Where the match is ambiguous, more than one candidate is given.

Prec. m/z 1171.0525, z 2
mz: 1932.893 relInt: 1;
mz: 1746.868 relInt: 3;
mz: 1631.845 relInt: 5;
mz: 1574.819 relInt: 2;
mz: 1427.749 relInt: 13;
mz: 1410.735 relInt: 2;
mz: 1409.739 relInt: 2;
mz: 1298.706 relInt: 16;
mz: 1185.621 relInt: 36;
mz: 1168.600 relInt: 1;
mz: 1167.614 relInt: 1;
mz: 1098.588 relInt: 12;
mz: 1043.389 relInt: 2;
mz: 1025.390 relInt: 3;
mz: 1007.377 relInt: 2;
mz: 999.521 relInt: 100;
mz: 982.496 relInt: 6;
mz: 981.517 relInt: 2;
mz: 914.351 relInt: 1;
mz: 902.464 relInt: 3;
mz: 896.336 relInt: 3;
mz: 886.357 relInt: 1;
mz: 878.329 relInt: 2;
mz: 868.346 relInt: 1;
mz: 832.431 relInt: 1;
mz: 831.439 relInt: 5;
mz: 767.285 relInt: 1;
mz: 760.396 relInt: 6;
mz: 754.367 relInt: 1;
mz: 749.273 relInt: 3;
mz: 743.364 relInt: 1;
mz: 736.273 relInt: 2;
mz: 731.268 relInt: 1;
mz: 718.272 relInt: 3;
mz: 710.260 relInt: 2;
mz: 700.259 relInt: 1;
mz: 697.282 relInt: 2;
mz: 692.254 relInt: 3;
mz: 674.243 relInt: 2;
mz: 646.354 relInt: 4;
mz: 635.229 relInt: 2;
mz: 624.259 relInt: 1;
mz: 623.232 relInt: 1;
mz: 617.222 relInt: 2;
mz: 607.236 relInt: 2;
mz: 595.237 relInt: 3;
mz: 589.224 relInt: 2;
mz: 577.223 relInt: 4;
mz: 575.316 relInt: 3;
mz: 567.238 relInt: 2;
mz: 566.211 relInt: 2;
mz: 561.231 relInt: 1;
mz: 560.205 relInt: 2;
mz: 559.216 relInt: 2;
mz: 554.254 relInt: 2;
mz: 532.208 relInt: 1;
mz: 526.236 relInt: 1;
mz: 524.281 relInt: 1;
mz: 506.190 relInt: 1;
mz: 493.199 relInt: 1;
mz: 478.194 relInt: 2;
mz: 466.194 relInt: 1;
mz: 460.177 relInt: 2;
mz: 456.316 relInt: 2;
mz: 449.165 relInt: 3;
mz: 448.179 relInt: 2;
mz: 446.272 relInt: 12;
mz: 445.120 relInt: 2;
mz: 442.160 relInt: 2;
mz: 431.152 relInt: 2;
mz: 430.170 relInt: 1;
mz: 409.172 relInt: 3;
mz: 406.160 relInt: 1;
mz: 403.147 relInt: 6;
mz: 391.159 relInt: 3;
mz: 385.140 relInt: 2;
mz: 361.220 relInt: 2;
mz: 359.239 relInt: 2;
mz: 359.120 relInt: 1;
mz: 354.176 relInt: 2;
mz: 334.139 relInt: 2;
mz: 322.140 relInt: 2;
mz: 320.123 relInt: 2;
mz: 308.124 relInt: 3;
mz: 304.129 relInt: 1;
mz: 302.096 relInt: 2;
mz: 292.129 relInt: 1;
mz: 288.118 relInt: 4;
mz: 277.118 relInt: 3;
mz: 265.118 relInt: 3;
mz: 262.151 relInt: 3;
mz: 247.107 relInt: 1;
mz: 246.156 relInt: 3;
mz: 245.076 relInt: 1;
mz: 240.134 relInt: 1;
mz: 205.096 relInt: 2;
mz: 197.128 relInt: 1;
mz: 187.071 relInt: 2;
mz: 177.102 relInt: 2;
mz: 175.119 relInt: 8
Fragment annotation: [(175.12, "y1"), (246.16, "y2"), (359.24, "y3"), (446.27, "y4"), (575.32, "y5"), (646.35, "y6"), (760.40, "y7"), (831.44, "y8"), (902.46, "y9"), (999.52, "y10"), (1098.59, "y11"), (1185.62, "y12"), (1298.71, "y13"), (1427.75, "y14"), (1574.82, "y15"), (1631.85, "y16"), (1746.87, "y17"), (308.12, "b3"), (409.17, "b4"), (466.19, "b5"), (595.24, "b6"), (710.26, "b7"), (767.29, "b8"), (914.35, "b9"), (1043.39, "b10"), (743.36, "y7-NH3"), (981.52, "y10-H2O"), (982.50, "y10-NH3"), (1167.61, "y12-H2O"), (1168.60, "y12-NH3"), (1409.74, "y14-H2O"), (1410.74, "y14-NH3"), (391.16, "b4-H2O"), (448.18, "b5-H2O"), (577.22, "b6-H2O"), (692.25, "b7-H2O"), (749.27, "b8-H2O"), (896.34, "b9-H2O"), (1025.39, "b10-H2O"), (567.24, "a6"), (886.36, "a9"), (177.10, "internal-GF-CO"), (187.07, "internal-GE"), (197.13, "internal-VP"), (205.10, "internal-GF"), (240.13, "internal-PAA"), (245.08, "internal-ED"), (247.11, "internal-YT-H2O"), (265.12, "internal-YT"), (277.12, "internal-FE"), (288.12, "internal-TGE"), (302.10, "internal-GED"), (304.13, "internal-GYT-H2O"), (320.12, "internal-DGF"), (322.14, "internal-GYT"), (334.14, "internal-GFE"), (354.18, "internal-PAAN"), (359.12, "internal-GEDG"), (403.15, "internal-TGED"), (449.17, "internal-EDGF"), (554.25, "internal-PAANAE")]
Putative peptide: SGYTGEDGFEISVPAANAESLAR
Match probability: 0.99
Could also be: none
Elemental formula: C100H153N27O38 | Mass error: +1.5 ppm | Intensity explained: 84% | Neutral mass: 2340.090 Da | Order not shown by the fragments: S1-Y3

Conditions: Protein digestion was performed with trypsin. Acquisition details: instrument Q Exactive, fragmentation HCD.